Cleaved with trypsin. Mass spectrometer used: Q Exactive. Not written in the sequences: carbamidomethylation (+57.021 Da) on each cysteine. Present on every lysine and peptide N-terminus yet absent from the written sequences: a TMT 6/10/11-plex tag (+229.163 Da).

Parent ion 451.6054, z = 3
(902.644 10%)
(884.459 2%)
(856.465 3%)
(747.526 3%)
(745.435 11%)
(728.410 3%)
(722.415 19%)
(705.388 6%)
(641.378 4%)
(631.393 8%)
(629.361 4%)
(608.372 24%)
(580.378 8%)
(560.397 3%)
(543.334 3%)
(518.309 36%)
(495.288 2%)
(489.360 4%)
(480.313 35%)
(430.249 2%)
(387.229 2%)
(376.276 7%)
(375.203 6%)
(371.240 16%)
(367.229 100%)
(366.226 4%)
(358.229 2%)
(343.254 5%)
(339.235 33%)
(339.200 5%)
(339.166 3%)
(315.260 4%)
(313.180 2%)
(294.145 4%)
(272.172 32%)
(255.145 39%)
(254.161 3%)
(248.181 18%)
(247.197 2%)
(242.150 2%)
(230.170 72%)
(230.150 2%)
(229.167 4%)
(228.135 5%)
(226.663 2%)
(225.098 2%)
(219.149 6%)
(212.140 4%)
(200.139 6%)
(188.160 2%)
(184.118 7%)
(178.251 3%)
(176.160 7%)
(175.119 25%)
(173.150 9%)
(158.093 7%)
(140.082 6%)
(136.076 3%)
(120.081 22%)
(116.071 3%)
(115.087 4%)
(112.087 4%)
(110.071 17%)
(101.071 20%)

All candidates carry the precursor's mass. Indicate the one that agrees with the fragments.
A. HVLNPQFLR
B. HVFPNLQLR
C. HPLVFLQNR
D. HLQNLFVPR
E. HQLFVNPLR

The answer is D, HLQNLFVPR.

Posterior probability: 0.99
Fragment annotation: {"101.071": "immonium Q", "110.071": "immonium H", "112.087": "immonium R-NH3", "120.081": "immonium F", "158.093": "y1-NH3", "175.119": "y1", "184.118": "b1++", "200.139": "internal NL-CO", "228.135": "internal NL", "230.170": "whole tag", "242.150": "internal LQ", "254.161": "y2-H2O", "255.145": "y2-NH3", "272.172": "y2", "339.235": "a1", "367.229": "b1", "371.240": "y3", "375.203": "internal NLF", "480.313": "b2", "518.309": "y4", "580.378": "a3", "608.372": "b3", "631.393": "y5", "705.388": "b4-NH3", "722.415": "b4", "728.410": "y6-NH3", "745.435": "y6", "856.465": "y7-NH3"}